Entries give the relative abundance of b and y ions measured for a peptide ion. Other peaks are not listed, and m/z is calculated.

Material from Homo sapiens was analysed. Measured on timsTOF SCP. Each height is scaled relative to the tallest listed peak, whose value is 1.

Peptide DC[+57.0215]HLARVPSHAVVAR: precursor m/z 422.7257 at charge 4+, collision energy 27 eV
345.224|0.676 y(3)
413.124|1.000 b(3)
426.711|0.655 b(7)²⁺
444.293|0.723 y(4)
515.330|0.628 y(5)
581.844|0.662 y(11)²⁺
597.245|0.365 b(5)
638.386|0.729 y(12)²⁺
739.421|0.277 y(7)
836.474|0.223 y(8)
852.414|0.122 b(7)
1036.499|0.297 b(9)

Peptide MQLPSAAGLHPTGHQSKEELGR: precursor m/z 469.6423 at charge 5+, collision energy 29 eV
232.140|0.592 y(2)
260.106|0.687 b(2)
345.224|0.570 y(3)
373.190|0.531 b(3)
470.243|0.737 b(4)
473.751|0.469 y(8)²⁺
474.267|0.704 y(4)
542.281|0.793 y(9)²⁺
557.275|0.101 b(5)
570.791|0.050 y(10)²⁺
603.310|1.000 y(5)
621.315|0.643 y(11)²⁺
628.312|0.514 b(6)
669.842|0.575 y(12)²⁺
731.405|0.771 y(6)
738.371|0.693 y(13)²⁺
818.437|0.480 y(7)
823.424|0.604 y(15)²⁺
858.942|0.553 y(16)²⁺
894.461|0.480 y(17)²⁺
946.495|0.318 y(8)
1083.554|0.212 y(9)
1241.623|0.520 y(11)
1338.676|0.246 y(12)

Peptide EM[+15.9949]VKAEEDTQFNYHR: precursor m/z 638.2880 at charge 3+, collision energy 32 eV
312.178|0.361 y(2)
368.680|0.325 y(5)²⁺
376.154|0.425 b(3)
475.241|0.472 y(3)
525.226|0.456 b(9)²⁺
589.256|0.322 b(10)²⁺
589.284|0.563 y(4)
669.789|0.492 y(10)²⁺
704.328|0.036 b(6)
736.353|1.000 y(5)
769.355|0.401 y(12)²⁺
864.411|0.270 y(6)

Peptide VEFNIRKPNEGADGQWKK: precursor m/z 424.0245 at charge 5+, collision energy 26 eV
275.208|0.764 y(2)
381.201|0.585 y(6)²⁺
444.259|0.521 b(7)²⁺
445.230|1.000 y(8)²⁺
461.287|0.740 y(3)
614.328|0.708 b(10)²⁺
646.367|0.593 y(5)
757.397|0.423 y(13)²⁺
761.394|0.854 y(6)
832.431|0.455 y(7)
889.453|0.602 y(8)
1018.495|0.764 y(9)

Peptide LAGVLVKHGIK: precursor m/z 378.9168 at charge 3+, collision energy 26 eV
341.218|0.965 b(4)
341.224|0.575 y(6)²⁺
341.237|0.885 b(7)²⁺
438.277|0.437 b(9)²⁺
454.277|0.736 y(4)
475.811|0.621 y(9)²⁺
681.466|1.000 b(7)
893.593|0.563 y(8)

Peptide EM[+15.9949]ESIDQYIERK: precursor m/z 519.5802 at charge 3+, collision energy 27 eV
418.735|0.916 y(6)²⁺
432.257|1.000 y(3)
476.248|0.881 y(7)²⁺
532.790|0.937 y(8)²⁺
545.341|0.811 y(4)
576.306|0.734 y(9)²⁺
640.828|0.587 y(10)²⁺
708.404|0.790 y(5)
721.271|0.461 b(6)
836.462|0.706 y(6)
849.329|0.811 b(7)
951.489|0.455 y(7)

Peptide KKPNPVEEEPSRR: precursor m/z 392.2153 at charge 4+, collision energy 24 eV
387.199|0.720 y(6)²⁺
397.232|0.583 b(7)²⁺
451.720|1.000 y(7)²⁺
468.293|0.464 b(4)
501.254|0.972 y(8)²⁺
515.305|0.308 y(4)
549.781|0.649 y(9)²⁺
773.390|0.256 y(6)
902.433|0.365 y(7)

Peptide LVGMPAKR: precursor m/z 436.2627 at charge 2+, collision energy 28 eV
213.160|0.173 b(2)
270.181|0.351 b(3)
303.214|0.058 y(2)
374.251|0.210 y(3)
401.222|0.037 b(4)
471.304|0.693 y(4)
602.344|0.317 y(5)
659.366|1.000 y(6)
758.434|0.307 y(7)

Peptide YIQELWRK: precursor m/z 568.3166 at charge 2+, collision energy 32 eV
277.155|0.463 b(2)
303.214|0.589 y(2)
405.213|0.500 b(3)
489.293|0.921 y(3)
534.256|0.247 b(4)
602.377|0.490 y(4)
731.420|0.453 y(5)
859.478|1.000 y(6)
972.562|0.379 y(7)

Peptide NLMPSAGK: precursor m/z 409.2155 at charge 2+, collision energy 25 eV
228.134|0.490 b(2)
275.171|0.405 y(3)
359.175|0.163 b(3)
362.203|0.616 y(4)
459.256|1.000 y(5)
590.297|0.658 y(6)
703.381|0.511 y(7)

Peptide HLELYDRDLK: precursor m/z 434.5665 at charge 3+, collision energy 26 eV
251.150|0.449 b(2)
260.197|0.602 y(2)
380.193|0.806 b(3)
461.753|0.629 y(7)²⁺
464.238|0.426 b(7)²⁺
493.277|0.769 b(4)
521.751|1.000 b(8)²⁺
526.275|0.509 y(8)²⁺
531.325|0.509 y(4)
646.352|0.889 y(5)
771.367|0.278 b(6)
809.415|0.486 y(6)
922.499|0.241 y(7)

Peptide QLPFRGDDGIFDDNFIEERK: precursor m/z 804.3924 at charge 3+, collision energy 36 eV
411.229|0.656 y(6)²⁺
432.257|0.253 y(3)
525.764|1.000 y(8)²⁺
550.280|0.351 b(10)²⁺
561.299|0.532 y(4)
583.278|0.584 y(9)²⁺
656.812|0.876 y(10)²⁺
674.383|0.539 y(5)
799.378|0.779 y(13)²⁺
821.452|0.292 y(6)
885.402|0.396 y(15)²⁺
935.495|0.338 y(7)
986.469|0.370 b(9)
1054.982|0.487 b(18)²⁺
1085.514|0.565 y(18)²⁺
1099.553|0.156 b(10)
1165.548|0.435 y(9)
1312.617|0.552 y(10)